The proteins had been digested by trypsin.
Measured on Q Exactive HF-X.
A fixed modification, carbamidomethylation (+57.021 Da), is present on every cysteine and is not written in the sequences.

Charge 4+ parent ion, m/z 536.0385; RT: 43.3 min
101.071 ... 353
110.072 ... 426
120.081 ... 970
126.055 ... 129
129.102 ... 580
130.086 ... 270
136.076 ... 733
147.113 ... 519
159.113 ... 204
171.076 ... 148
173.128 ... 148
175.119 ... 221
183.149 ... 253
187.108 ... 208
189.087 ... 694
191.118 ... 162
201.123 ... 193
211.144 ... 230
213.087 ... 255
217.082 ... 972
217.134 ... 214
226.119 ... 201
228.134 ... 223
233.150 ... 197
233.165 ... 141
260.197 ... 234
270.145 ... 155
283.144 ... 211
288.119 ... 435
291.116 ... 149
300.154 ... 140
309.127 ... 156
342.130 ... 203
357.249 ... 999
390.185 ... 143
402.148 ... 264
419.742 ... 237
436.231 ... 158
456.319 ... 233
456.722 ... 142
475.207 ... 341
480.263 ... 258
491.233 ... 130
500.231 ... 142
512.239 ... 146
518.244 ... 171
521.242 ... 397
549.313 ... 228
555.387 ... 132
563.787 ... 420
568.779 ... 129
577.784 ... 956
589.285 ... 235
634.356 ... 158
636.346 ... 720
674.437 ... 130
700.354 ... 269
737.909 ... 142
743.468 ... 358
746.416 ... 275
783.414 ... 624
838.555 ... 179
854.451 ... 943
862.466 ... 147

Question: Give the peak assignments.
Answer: [(357.249, "y(3)"), (120.081, "F immonium"), (577.784, "b(10)^2+"), (129.102, "y(1)-H2O"), (147.113, "y(1)"), (521.242, "b(9)^2+"), (743.468, "y(7)"), (475.207, "b(4)"), (130.086, "y(1)-NH3"), (700.354, "b(6)"), (260.197, "y(2)"), (456.319, "y(4)"), (342.130, "internal PDE"), (512.239, "b(9)-H2O^2+"), (456.722, "b(8)^2+"), (555.387, "y(5)"), (568.779, "b(10)-H2O^2+")]

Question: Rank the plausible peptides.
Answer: GRTCPKPDELPFSTVVPLK
How sure: 0.99
Close rivals: none found

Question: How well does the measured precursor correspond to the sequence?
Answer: The theoretical m/z is 536.0410, which gives an error of -4.7 ppm.

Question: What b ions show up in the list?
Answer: b4, b6, b8, b9 and b10.

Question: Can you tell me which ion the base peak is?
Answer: Ion y(3) is the peak at m/z 357.249: the last 3 residues (PLK), charge 1+.